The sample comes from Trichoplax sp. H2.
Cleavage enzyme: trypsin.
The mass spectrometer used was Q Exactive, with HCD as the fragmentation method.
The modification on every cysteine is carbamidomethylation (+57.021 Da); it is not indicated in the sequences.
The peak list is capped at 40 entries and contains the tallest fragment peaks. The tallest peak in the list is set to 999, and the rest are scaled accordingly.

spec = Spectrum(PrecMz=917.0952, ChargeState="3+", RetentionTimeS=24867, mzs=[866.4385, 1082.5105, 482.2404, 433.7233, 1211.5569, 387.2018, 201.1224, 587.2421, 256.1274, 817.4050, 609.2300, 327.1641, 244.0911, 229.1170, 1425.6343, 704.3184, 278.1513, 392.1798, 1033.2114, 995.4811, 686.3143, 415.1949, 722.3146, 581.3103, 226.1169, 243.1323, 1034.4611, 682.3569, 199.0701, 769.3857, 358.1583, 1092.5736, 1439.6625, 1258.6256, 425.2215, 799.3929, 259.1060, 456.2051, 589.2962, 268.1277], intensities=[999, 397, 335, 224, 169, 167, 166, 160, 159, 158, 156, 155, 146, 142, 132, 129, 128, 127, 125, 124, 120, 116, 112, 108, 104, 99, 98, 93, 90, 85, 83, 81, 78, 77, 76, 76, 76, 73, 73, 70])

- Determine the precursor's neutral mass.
  2748.264 Da, where the mass equals 3 times (m/z − 1.00728).

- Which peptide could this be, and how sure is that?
  EFGVGDVIGCYLDLESEPSTVGFMK (almost certain, 99%)

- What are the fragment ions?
  - 201.1224: TV internal
- 229.1170: LD internal
- 243.1323: LE internal
- 259.1060: b2-H2O
- 278.1513: y2
- 358.1583: DLE internal
- 392.1798: YLD internal
- 415.1949: b4-H2O
- 425.2215: y3
- 433.7233: y8^2
- 482.2404: y4
- 581.3103: y5
- 587.2421: b6-H2O
- 589.2962: PSTVGF internal
- 682.3569: y6
- 686.3143: b7-H2O
- 704.3184: b7
- 769.3857: y7
- 799.3929: b8-H2O
- 817.4050: b8
- 866.4385: y8
- 995.4811: y9
- 1034.4611: b10
- 1082.5105: y10
- 1211.5569: y11
- 1425.6343: b13
- 1439.6625: y13

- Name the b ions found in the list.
  b7, b8, b10 and b13.

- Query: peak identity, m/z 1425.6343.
  That peak, m/z 1425.6343, is b13: the first 13 residues (EFGVGDVIGCYLD), charge 1+.

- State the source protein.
  B30.2/SPRY domain-containing protein (TRIADDRAFT_61890, B3SC93, Trichoplax adhaerens), residues 398 to 422.